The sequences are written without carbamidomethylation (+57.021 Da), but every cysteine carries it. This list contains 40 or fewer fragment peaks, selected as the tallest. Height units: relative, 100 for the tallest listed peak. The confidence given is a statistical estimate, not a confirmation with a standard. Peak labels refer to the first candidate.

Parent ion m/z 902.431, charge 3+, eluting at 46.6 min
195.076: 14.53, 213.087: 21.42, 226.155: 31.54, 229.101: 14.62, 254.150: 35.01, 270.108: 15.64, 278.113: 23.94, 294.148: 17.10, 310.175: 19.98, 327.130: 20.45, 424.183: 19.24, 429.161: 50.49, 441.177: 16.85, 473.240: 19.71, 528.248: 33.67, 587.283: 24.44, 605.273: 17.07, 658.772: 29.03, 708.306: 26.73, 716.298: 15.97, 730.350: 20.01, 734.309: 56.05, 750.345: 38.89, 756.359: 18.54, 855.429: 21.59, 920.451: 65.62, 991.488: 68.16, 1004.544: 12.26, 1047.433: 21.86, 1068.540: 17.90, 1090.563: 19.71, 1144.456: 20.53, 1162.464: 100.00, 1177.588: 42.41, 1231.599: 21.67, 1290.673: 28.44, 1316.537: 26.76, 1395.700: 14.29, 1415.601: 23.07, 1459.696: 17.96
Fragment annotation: 310.175 is y2 +YK, 473.240 is y3 +Y, 587.283 is y4 +N, 294.148 is y4^2, 750.345 is y5 +Y, 920.451 is y7 +GI, 991.488 is y8 +A, 1090.563 is y9 +V, 1177.588 is y10 +S, 1290.673 is y11 +I, 605.273 is b5, 734.309 is b6 +E, 1047.433 is b9 +PSE, 1162.464 is b10 +D, 1316.537 is b12 +PG, 658.772 is b12^2, 1415.601 is b13 +V, 708.306 is b13^2, 441.177 is b4-NH3, 716.298 is b6-H2O, 1144.456 is b10-H2O, 213.087 is internal DP, 254.150 is internal PGV, 270.108 is internal DPG, 278.113 is internal YN, 429.161 is internal PSED
Best candidate: EGRDFEPSEDPGVISVAGIYNYYK (0.99)
Formula: C122H177N29O41
Neutral mass: 2704.271 Da

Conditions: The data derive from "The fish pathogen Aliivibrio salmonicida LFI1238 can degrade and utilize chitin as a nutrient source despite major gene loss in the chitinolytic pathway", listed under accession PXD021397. Organism of origin: Aliivibrio salmonicida LFI1238. Conditions of this sample: strain: LFI1238; medium: minimal medium with 1% beta-chitin as sole carbon source; time: mid-exponential phase. Digestion: trypsin. The measurements used Q Exactive as the mass spectrometer and HCD for fragmentation.